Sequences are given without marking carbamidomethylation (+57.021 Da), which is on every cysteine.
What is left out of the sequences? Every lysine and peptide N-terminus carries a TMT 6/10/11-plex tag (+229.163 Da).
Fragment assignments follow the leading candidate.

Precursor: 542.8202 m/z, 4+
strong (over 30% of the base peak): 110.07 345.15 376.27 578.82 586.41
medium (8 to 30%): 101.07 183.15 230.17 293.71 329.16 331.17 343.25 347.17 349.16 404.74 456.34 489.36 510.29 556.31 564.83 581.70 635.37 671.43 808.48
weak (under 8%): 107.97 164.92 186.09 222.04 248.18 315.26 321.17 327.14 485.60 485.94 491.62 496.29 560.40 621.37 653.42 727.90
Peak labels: 376.27: y1 +K; 489.36: y2 +I; 586.41: y3 +P; 293.71: y3^2; 343.25: b1 +I; 456.34: b2 +L; 671.43: b4 +SQ; 808.48: b5 +H; 404.74: b5^2; 510.29: b7^2 +PN; 578.82: b8^2 +H; 635.37: b9^2 +L; 727.90: b11^2 +QG; 485.60: b11^3; 653.42: b4-H2O; 315.26: a1; 186.09: internal QG; 349.16: internal HPN; 101.07: Imm-Q; 110.07: Imm-H; 230.17: cleaved tag; 485.94: b11^3 isotope
Possible peptides:
* ILSQHPNHLQGQPIK (99%)
Modified residues: only the fixed ones | Chemical formula: C92[13C]8H164N26[15N]2O25 | Matched intensity: 62% | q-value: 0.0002 | Source protein: Myb-binding protein 1A (Mybbp1a, Q7TPV4) | Organism: Mus musculus | Order taken from the database: S3-Q4, P6-N7, Q10-G11

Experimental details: Sample source (organism): Mus musculus. Experimental condition: material: CD4+ T cell blasts; extract: streptavidin affinity purification; mixed: p110δ-AviTag vs control pull-down, unstimulated vs TCR-stimulated. Digestion of the proteins employed trypsin. Acquisition details: instrument Q Exactive Plus, fragmentation HCD.